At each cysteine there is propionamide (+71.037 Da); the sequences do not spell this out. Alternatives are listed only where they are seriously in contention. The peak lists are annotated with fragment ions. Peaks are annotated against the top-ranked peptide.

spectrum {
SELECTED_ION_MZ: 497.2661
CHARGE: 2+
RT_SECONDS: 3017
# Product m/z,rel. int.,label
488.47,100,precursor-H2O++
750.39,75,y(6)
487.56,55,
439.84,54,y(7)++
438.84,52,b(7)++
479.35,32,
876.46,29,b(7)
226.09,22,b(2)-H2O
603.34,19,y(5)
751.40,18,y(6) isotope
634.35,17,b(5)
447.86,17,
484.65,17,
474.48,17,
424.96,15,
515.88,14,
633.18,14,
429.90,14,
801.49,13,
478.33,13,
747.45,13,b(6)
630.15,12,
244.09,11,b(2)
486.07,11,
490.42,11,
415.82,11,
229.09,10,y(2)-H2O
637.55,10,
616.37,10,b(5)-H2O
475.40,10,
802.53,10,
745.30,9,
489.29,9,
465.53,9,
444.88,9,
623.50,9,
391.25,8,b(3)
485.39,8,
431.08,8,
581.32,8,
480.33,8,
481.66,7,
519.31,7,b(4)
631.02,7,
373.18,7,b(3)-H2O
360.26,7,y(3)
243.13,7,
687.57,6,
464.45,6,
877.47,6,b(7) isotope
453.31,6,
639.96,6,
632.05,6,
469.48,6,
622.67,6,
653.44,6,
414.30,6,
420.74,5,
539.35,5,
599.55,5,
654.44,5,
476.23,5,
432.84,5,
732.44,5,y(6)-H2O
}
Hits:
* DKFKDLEV (prob. 99%)
Elemental formula: C45H72N10O15
Error: -0.2 ppm
Explained intensity: 50%
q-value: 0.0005
Source protein: 30S ribosomal protein S1 (rpsA, Q18AI4)
Measured neutral mass: 992.518 Da
Order not fixed by the main ion series: none

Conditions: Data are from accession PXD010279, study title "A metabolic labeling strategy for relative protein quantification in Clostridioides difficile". The biological material was derived from Clostridioides difficile 630. Digestion protease: trypsin. The instrument in this experiment was LTQ Orbitrap Velos; ions were fragmented by CID. Fragment tolerance: 0.5 m/z.